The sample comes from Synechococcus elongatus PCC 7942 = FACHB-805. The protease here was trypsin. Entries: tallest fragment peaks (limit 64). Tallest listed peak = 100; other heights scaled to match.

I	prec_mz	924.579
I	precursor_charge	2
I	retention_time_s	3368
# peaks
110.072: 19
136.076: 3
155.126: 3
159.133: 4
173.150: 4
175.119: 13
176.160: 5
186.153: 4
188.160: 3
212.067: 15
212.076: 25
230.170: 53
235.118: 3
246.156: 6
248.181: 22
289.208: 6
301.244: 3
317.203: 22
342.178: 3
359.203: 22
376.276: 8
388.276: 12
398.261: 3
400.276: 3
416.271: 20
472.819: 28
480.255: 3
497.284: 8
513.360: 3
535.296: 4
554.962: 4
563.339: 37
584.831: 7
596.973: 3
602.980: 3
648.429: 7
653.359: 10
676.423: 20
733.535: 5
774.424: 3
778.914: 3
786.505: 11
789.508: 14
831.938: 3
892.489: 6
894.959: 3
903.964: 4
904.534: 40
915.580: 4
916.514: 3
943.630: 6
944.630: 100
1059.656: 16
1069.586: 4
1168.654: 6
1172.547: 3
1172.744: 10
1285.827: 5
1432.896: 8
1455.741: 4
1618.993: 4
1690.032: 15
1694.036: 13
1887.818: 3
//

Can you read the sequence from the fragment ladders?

Precursor m/z 924.579 at 2+ works out to 1847.143 Da neutral mass.

y ions, from the C-terminus, starting at water plus a proton (19.018):
y1 376.276: +357.258 = K(+229.16)
y2 733.535: +357.259 = K(+229.16)
y4 944.630: +211.095 = perhaps N + P (order unknown)
y5 1059.656: +115.026 = D
y6 1172.744: +113.088 = L/I
y7 1285.827: +113.083 = L/I
y8 1432.896: +147.069 = F
Taking the last y ion from MH+ leaves 415.25 = perhaps W, or S + V, after taking off the terminal +229.16 (order unknown)

In the b series, reading runs from the N-terminus and begins at a proton (1.007):
b1 317.203: +316.196 = S with the terminal +229.16
b2 416.271: +99.068 = V
b3 563.339: +147.068 = F
b4 676.423: +113.084 = L/I
b5 789.508: +113.085 = L/I
b6 904.534: +115.026 = D

What the steps support is (tmt)-SVFLLD<211.095>K(tmt)K(tmt); they leave the rest open. Each L may be isoleucine.

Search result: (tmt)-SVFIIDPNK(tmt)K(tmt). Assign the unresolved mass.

211.095 = PN (calculated 211.096)
The peptide's calculated mass is 1847.149 Da.

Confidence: 99%
Peak identities:
* 230.170 = intact tag
* 289.208 = a1
* 317.203 = b1
* 376.276 = y1
* 388.276 = a2
* 398.261 = b2-18
* 416.271 = b2
* 563.339 = b3
* 648.429 = a4
* 676.423 = b4
* 733.535 = y2
* 789.508 = b5
* 904.534 = b6
* 915.580 = prec-18^2
* 944.630 = y4
* 1059.656 = y5
* 1172.744 = y6
* 1285.827 = y7
* 1432.896 = y8